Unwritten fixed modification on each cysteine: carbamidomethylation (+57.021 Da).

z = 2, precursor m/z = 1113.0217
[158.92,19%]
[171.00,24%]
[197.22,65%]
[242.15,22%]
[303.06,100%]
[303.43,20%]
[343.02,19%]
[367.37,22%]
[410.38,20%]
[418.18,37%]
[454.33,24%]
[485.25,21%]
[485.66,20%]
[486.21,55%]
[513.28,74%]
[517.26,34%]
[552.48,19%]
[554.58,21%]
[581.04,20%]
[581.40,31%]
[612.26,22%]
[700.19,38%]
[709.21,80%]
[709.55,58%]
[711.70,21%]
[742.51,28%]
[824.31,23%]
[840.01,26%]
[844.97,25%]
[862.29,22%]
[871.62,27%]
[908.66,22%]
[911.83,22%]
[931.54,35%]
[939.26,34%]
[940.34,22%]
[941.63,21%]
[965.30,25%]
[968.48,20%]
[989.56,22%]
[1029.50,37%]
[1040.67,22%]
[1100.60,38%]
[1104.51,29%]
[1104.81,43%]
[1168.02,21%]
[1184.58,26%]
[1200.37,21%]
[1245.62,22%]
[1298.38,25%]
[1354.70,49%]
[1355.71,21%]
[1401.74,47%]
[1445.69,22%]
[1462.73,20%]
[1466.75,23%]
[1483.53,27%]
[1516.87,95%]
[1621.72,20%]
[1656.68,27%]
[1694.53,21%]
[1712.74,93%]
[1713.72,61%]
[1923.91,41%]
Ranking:
#1 KLSAIGGDEGTAWDDGAYDGVK - 99%
PTMs: none
Chemical formula: C96H145N25O36
Calculated mass: 2224.0284 Da
Error: +0.2 ppm
Intensity explained: 49%
Bond coverage: 12 of 21
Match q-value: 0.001
Peak identities:
[158.92,19%] Imm-W
[171.00,24%] ?
[197.22,65%] ?
[242.15,22%] b_2
[303.06,100%] y_3
[303.43,20%] ?
[343.02,19%] ?
[367.37,22%] ?
[410.38,20%] ?
[418.18,37%] y_4
[454.33,24%] ?
[485.25,21%] a_5
[485.66,20%] ?
[486.21,55%] ?
[513.28,74%] b_5
[517.26,34%] ?
[552.48,19%] b_6-H2O
[554.58,21%] ?
[581.04,20%] ?
[581.40,31%] y_5
[612.26,22%] ?
[700.19,38%] ?
[709.21,80%] y_7
[709.55,58%] ?
[711.70,21%] ?
[742.51,28%] b_8
[824.31,23%] y_8
[840.01,26%] ?
[844.97,25%] ?
[862.29,22%] ?
[871.62,27%] b_9
[908.66,22%] ?
[911.83,22%] ?
[931.54,35%] ?
[939.26,34%] y_9
[940.34,22%] y_9 13C
[941.63,21%] ?
[965.30,25%] ?
[968.48,20%] ?
[989.56,22%] ?
[1029.50,37%] b_11
[1040.67,22%] ?
[1100.60,38%] b_12
[1104.51,29%] ?
[1104.81,43%] ?
[1168.02,21%] ?
[1184.58,26%] ?
[1200.37,21%] ?
[1245.62,22%] ?
[1298.38,25%] ?
[1354.70,49%] y_13
[1355.71,21%] y_13 13C
[1401.74,47%] b_14
[1445.69,22%] ?
[1462.73,20%] ?
[1466.75,23%] y_14-NH3
[1483.53,27%] y_14
[1516.87,95%] b_15
[1621.72,20%] ?
[1656.68,27%] ?
[1694.53,21%] ?
[1712.74,93%] y_17
[1713.72,61%] y_17 13C
[1923.91,41%] ?

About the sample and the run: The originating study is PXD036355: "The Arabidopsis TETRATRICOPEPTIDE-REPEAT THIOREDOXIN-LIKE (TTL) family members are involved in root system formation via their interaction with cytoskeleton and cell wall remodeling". In terms of species, the sample is from Arabidopsis thaliana. Protein cleavage by trypsin. Instrument used: Orbitrap Fusion. Fragment masses are of low resolution, good to about 0.5 m/z.